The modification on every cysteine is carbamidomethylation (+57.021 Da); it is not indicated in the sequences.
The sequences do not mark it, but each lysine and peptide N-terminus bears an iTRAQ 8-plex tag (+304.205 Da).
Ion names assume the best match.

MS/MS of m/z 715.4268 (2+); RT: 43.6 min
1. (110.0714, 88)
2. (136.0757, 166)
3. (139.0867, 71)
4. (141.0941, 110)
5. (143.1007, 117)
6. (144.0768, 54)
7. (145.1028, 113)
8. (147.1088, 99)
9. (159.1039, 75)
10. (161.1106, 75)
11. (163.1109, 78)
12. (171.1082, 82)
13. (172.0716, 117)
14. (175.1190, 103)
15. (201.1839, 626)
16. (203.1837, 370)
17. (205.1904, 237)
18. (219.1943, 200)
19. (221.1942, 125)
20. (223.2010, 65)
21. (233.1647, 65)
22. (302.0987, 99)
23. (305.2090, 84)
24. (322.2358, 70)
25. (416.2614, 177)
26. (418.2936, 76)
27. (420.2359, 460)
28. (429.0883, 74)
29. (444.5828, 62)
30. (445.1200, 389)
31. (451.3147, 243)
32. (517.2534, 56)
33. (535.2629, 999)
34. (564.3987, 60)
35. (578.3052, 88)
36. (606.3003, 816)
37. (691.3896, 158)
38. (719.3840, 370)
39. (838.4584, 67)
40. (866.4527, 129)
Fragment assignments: [(535.2629, "b2"), (606.3003, "b3"), (420.2359, "b1"), (719.3840, "b4"), (451.3147, "y1"), (691.3896, "a4"), (866.4527, "b5"), (578.3052, "a3"), (305.2090, "whole tag"), (838.4584, "a5"), (564.3987, "y2"), (517.2534, "b2-H2O")]
What it could be:
1. DDAIFIK [99%]
Calculated mass: 1428.8438 Da; Observed mass: 1428.839 Da

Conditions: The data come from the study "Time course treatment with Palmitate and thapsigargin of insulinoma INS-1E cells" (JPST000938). The sample derives from Rattus rattus. The sample: material: INS-1E insulinoma cells; strain: INS-1E. Proteolysis: trypsin. Recorded with HCD fragmentation (instrument: LTQ Orbitrap Velos).